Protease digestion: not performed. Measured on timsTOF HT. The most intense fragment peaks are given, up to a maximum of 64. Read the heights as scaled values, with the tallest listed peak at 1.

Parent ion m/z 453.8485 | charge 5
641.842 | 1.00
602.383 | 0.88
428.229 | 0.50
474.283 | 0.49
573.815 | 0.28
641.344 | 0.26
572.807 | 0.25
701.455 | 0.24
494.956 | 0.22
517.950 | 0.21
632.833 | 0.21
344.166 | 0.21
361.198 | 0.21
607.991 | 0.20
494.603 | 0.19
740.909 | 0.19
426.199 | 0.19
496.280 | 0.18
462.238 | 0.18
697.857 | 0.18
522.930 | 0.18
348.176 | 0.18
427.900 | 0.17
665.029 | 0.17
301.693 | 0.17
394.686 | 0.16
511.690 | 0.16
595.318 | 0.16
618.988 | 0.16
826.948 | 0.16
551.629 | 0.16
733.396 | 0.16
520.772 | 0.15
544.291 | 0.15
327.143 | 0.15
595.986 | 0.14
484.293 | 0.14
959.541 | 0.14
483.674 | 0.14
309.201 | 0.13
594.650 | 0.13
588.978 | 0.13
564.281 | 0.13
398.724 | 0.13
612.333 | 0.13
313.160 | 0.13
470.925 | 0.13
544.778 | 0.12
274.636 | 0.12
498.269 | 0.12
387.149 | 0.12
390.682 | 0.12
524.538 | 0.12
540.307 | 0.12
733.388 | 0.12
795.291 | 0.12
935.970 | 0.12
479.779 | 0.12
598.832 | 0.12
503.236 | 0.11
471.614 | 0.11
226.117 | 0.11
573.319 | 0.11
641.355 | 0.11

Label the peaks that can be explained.
361.198  y2
474.283  y3
602.383  y4
301.693  y4^2
701.455  y5
479.779  y7^2
544.291  y8^2
572.807  y9^2
641.344  y10^2
427.900  y10^3
740.909  y12^2
517.950  y13^3
826.948  y14^2
551.629  y14^3
594.650  y15^3
484.293  b5
344.166  y2-17
632.833  y10-17^2
595.318  b6-18
387.149  internal-EEQ

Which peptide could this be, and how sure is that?
GLNKAETAAKHGEEQVKIWR
Est. probability: 99%
Next best: -

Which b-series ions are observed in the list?
b5.